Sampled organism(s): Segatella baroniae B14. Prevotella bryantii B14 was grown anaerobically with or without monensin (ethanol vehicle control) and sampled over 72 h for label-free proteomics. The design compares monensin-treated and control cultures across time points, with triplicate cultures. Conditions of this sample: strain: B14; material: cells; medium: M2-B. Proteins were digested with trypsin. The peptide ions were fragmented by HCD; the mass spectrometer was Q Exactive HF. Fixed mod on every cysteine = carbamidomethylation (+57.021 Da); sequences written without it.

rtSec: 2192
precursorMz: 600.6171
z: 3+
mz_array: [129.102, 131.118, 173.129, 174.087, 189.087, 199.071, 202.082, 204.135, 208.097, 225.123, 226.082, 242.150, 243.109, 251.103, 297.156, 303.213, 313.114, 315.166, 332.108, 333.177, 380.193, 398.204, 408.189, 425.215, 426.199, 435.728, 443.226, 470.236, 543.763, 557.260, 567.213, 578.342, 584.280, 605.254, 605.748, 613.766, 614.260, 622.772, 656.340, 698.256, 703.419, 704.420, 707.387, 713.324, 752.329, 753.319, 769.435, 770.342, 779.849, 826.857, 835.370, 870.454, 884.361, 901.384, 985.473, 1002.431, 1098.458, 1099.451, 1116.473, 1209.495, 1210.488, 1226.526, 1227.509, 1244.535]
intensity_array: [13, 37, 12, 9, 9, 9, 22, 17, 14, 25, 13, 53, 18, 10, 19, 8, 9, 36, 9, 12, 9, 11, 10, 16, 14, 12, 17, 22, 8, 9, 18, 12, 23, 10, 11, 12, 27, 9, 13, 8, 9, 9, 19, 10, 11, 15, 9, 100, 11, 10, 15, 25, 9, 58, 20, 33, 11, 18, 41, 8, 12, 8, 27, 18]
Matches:
  IQNSIQNTMGENHEGK - 99%
Modifications: none | Calculated monoisotopic mass: 1798.8268 Da | Matched intensity: 64% | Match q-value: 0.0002 | From protein: Outer membrane protein beta-barrel domain-containing protein (PBR_0448, D8DUG8) | Residues: 561-576 | Taxon: Segatella baroniae | Precursor neutral mass: 1798.829 Da | Stretches of unproven order: I1-Q2, N3-S4, G15-K16
Fragment annotation:
204.135  y2
333.177  y3
470.236  y4
584.280  y5
713.324  y6
770.342  y7
901.384  y8
1002.431  y9
1116.473  y10
1244.535  y11
622.772  y11^2
779.849  y14^2
242.150  b2
443.226  b4
129.102  y1-18
315.166  y3-18
752.329  y7-18
753.319  y7-17
884.361  y8-17
1098.458  y10-18
1099.451  y10-17
1226.526  y11-18
1227.509  y11-17
613.766  y11-18^2
614.260  y11-17^2
835.370  y15-17^2
225.123  b2-17
425.215  b4-18
426.199  b4-17
174.087  int. NS-28
202.082  int. NS
243.109  int. QN